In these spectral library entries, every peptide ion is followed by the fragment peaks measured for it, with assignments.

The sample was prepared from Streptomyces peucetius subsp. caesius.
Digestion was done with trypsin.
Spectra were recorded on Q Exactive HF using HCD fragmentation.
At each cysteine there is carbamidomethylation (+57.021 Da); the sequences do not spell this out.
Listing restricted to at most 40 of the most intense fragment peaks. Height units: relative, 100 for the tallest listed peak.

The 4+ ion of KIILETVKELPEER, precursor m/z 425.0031
797.510[12] [b7+] 795.455[8]
772.379[20] [y6+] 646.333[8]
643.341[12] [y5+] 633.322[12]
582.334[10] 530.260[44] [y4+]
494.238[10] 493.280[9]
468.352[12] [b4+] 458.254[11]
433.206[48] [y3+] 415.192[44] [y3-H2O+]
371.230[13] [internal KEL] 355.270[26] [b3+]
337.261[11] [b3-H2O+] 327.275[13] [a3+]
323.671[10] 304.161[61] [y2+]
265.633[29] [y4++] 256.627[13] [y4-H2O++]
254.149[8] 240.134[9]
227.176[10] [internal II] 226.155[9]
225.647[14] 215.139[12]
199.180[17] [internal II-CO] 197.165[37]
197.130[9] 195.112[10]
187.144[12] 175.119[61] [y1+]
173.128[16] 158.092[18] [y1-NH3+]
157.134[12] 136.076[9]
129.102[100] 120.081[10]
Estimated probability: 0.99

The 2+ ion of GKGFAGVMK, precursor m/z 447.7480
709.370[19] [y7+] 646.327[4]
617.347[4] [b7+] 605.341[22]
508.289[7] 505.278[5] [y5+]
434.244[4] [y4+] 432.222[5]
409.219[9] 404.232[6] [internal KGFA]
343.167[10] 333.157[5] [internal GFAG]
322.164[5] 303.174[8]
278.154[14] [y2+] 262.150[6]
246.156[4] 234.145[4]
225.470[7] 186.124[14] [b2+]
175.119[5] 175.071[5]
169.133[4] 169.097[8] [b2-NH3+]
147.113[16] [y1+] 147.076[7]
143.118[4] 141.103[7]
139.087[4] 130.087[12] [y1-NH3+]
129.102[100] [y1-H2O+] 129.092[4]
129.066[4] 120.081[20] [immonium F]
104.053[5] [immonium M] 87.056[29]
86.097[14] 84.081[23] [immonium K-NH3]
72.081[15] [immonium V] 70.066[6]
Estimated probability: 0.99

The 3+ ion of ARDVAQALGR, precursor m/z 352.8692
641.336[23] [b6+] 636.340[10]
544.318[15] [y5+] 530.304[23]
527.296[53] [y5-NH3+] 521.305[11]
517.312[28] 513.280[53] [b5+]
485.282[23] [a5+] 442.241[81] [b4+]
416.262[100] [y4+] 414.247[27] [a4+]
369.187[10] 345.224[70] [y3+]
345.180[10] 343.211[8]
343.171[56] [b3+] 301.521[12]
263.659[14] 243.145[22]
232.141[76] [y2+] 228.146[10] [b2+]
225.183[23] 215.115[19] [y2-NH3+]
211.119[16] [b2-NH3+] 207.627[25]
187.108[11] 175.119[50] [y1+]
172.108[11] 159.113[29]
158.093[25] [y1-NH3+] 157.134[10]
130.065[16] 129.103[10]
115.087[10] 112.088[8] [immonium R-NH3]
110.072[13] 101.071[43] [immonium Q]
86.097[54] [immonium L/I] 84.045[71] [immonium Q-NH3]
Estimated probability: 0.99

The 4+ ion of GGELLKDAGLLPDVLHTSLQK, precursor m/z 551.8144
1137.622[30] [y10+] 954.525[42] [b10+]
863.474[16] 862.000[41]
841.444[50] [b9+] 826.473[34] [y7+]
763.937[36] 713.393[62] [b7+]
707.391[24] 695.379[16] [b7-H2O+]
692.374[31] 674.359[16]
643.344[30] 598.361[36] [b6+]
575.336[46] 574.999[38]
569.317[100] [y10++] 560.812[16] [y10-NH3++]
520.795[21] [y9++] 485.273[55]
475.290[21] [y4+] 470.260[16] [b5+]
458.311[20] 425.238[34] [internal LPDV]
421.764[17] 357.170[32] [b4+]
329.185[19] [a4+] 312.155[86] [internal PDV]
258.143[22] [y2-NH3+] 251.149[27]
244.093[48] [b3+] 224.326[21]
213.087[88] 211.144[17]
197.129[33] 185.165[16]
185.093[23] 183.149[56]
175.119[27] 169.134[36]
Estimated probability: 0.99

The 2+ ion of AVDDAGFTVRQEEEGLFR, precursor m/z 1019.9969
1865.863[7] [b17+ isotope] 1864.870[6] [b17+]
1836.878[6] [a17+] 1717.818[9] [b16+]
1604.732[5] [b15+] 1550.774[9] [y13-NH3+]
1547.692[16] [b14+] 1519.696[7] [a14+]
1418.652[13] [b13+] 1346.668[11] [y11-NH3+]
1289.630[7] 1245.629[7] [y10-NH3+]
1147.534[7] 1146.548[12] [y9-NH3+]
1133.517[5] 1011.490[15] [parent-NH3++]
1010.989[10] [parent-H2O++] 1007.487[11] [y8+]
1002.477[5] 997.986[7]
990.466[7] [y8-NH3+] 934.939[5] [y16++]
879.418[7] [y7+] 877.429[53] [y15++]
819.916[100] [y14++] 811.400[5] [y14-NH3++]
750.377[14] [y6+] 632.337[6]
621.339[24] [y5+] 492.293[44] [y4+]
401.166[6] [b4+] 373.139[5]
305.161[13] [y2-NH3+] 301.497[8]
255.112[5] 190.097[6]
175.119[40] [y1+] 171.113[5] [b2+]
158.093[7] [y1-NH3+] 143.118[10] [a2+]
Estimated probability: 0.99